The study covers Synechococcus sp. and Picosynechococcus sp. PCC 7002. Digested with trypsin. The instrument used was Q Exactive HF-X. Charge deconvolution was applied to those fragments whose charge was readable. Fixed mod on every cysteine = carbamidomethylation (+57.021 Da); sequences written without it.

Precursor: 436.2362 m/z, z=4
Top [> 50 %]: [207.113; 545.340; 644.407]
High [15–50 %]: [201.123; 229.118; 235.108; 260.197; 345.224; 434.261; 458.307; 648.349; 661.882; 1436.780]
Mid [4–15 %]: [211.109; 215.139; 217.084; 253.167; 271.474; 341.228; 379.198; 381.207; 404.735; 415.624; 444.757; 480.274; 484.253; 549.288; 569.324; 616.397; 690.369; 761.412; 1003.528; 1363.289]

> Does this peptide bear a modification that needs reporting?
No, there is none to report.

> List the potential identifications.
AYADALRPHVVDSSLK 99%

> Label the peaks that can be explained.
260.197 = y2; 434.261 = y4; 549.288 = y5; 648.349 = y6; 569.324 = y10^2; 1436.780 = y13; 235.108 = b2; 381.207 = b7^2; 207.113 = a2; 341.228 = int. ALR

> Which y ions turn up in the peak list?
y2, y4, y5, y6, y10 and y13.

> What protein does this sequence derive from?
Adenylosuccinate synthetase (purA, B1XIL5, Picosynechococcus sp.), residues 191 to 206.

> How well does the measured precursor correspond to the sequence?
Theory gives m/z 436.2362; the error is then -0.1 ppm.